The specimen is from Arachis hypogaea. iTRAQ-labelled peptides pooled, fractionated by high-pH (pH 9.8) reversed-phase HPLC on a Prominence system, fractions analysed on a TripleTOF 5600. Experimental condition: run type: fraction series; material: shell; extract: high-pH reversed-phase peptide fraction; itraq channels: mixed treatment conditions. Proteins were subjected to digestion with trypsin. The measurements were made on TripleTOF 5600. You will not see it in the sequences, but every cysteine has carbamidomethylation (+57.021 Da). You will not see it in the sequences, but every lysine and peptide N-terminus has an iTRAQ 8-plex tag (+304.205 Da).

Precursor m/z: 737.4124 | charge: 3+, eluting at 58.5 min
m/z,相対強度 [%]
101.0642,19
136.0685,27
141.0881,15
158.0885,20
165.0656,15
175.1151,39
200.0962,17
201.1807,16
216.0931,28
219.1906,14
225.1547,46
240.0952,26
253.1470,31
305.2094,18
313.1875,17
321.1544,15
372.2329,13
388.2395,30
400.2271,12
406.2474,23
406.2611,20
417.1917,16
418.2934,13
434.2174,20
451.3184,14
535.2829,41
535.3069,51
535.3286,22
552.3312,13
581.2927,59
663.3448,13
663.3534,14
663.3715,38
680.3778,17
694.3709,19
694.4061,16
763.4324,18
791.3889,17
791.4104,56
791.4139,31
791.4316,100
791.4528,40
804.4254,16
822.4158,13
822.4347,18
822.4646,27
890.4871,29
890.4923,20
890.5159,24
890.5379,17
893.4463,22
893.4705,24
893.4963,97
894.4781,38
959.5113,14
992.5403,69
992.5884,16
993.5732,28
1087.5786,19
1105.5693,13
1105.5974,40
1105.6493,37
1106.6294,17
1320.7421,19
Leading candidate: TEQQVSQLVAQLFQMR (prob. 99%)
PTMs: only the fixed ones; Precursor mass error: +14.5 ppm; Backbone bonds with an ion: 12 of 15; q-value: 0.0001; Neutral mass: 2209.215 Da
Fragment annotation: 434.2174 y3 | 581.2927 y4 | 694.3709 y5 | 822.4347 y6 | 893.4705 y7 | 992.5403 y8 | 1105.5974 y9 | 406.2611 b1 | 535.3069 b2 | 663.3534 b3 | 791.4139 b4 | 890.4871 b5 | 1105.5693 b7 | 417.1917 y3-17 | 959.5113 b6-18 | 1087.5786 b7-18 | 313.1875 AQL internal